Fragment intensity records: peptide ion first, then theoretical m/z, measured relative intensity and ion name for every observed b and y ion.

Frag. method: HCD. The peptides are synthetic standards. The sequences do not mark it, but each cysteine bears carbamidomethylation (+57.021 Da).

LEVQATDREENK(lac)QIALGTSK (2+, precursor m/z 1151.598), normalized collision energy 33
	147.11=273 [y1]
	234.14=458 [y2]
	243.13=572 [b2]
	335.19=390 [y3]
	342.20=99 [b3]
	392.21=994 [y4]
	470.26=93 [b4]
	505.30=725 [y5]
	541.30=192 [b5]
	576.34=1000 [y6]
	689.42=222 [y7]
	743.36=417 [b12^2]
	757.37=93 [b7]
	773.42=102 [y13^2]
	807.39=341 [b13^2]
	817.48=106 [y8]
	863.93=197 [b14^2]
	1030.53=257 [y18^2]
	1042.52=104 [b9]
	1095.06=118 [y19^2]
	1171.56=193 [b10]
	1285.60=315 [b11]
	1485.72=266 [b12]
	1613.78=301 [b13]
	1726.86=303 [b14]
	1797.90=327 [b15]
	1910.98=142 [b16]

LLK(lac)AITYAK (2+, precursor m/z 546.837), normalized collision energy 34
	147.11=282 [y1]
	218.15=195 [y2]
	227.18=167 [b2]
	381.21=256 [y3]
	427.29=226 [b3]
	433.75=172 [y7^2]
	482.26=409 [y4]
	490.29=113 [y8^2]
	498.33=94 [b4]
	595.34=301 [y5]
	666.38=924 [y6]
	866.50=1000 [y7]
	979.58=248 [y8]

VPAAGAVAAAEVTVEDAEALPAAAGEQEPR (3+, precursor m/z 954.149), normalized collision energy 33
	175.12=48 [y1]
	197.13=17 [b2]
	272.17=109 [y2]
	339.20=18 [b4]
	396.22=19 [b5]
	401.21=21 [y3]
	467.26=64 [b6]
	513.25=73 [y10^2]
	529.27=30 [y4]
	566.33=66 [b7]
	637.37=56 [b8]
	708.40=57 [b9]
	715.34=87 [y6]
	779.44=83 [b10]
	786.37=56 [y7]
	857.41=76 [y8]
	908.48=169 [b11]
	928.45=38 [y9]
	1007.55=112 [b12]
	1025.50=1000 [y10]
	1108.60=40 [b13]
	1138.59=126 [y11]
	1209.62=77 [y12]
	1338.66=37 [y13]

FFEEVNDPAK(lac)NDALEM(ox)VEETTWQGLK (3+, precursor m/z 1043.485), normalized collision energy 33
	147.11=809 [y1]
	295.14=458 [b2]
	317.22=572 [y3]
	424.19=350 [b3]
	445.28=429 [y4]
	553.23=464 [b4]
	631.36=404 [y5]
	652.30=305 [b5]
	732.40=390 [y6]
	766.34=364 [b6]
	881.37=603 [b7]
	962.49=654 [y8]
	1091.54=1000 [y9]
	1190.61=933 [y10]
	1249.57=301 [b10]
	1466.68=271 [y12]

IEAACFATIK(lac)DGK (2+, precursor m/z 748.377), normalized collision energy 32
	147.11=117 [y1]
	204.13=409 [y2]
	243.13=1000 [b2]
	314.17=577 [b3]
	319.16=227 [y3]
	385.21=94 [b4]
	519.28=486 [y4]
	632.36=151 [y5]
	646.81=67 [b11^2]
	691.83=5 [y12^2]
	733.41=287 [y6]
	804.45=402 [y7]
	864.39=51 [b8]
	951.51=451 [y8]
	1111.55=20 [y9]
	1292.62=29 [b11]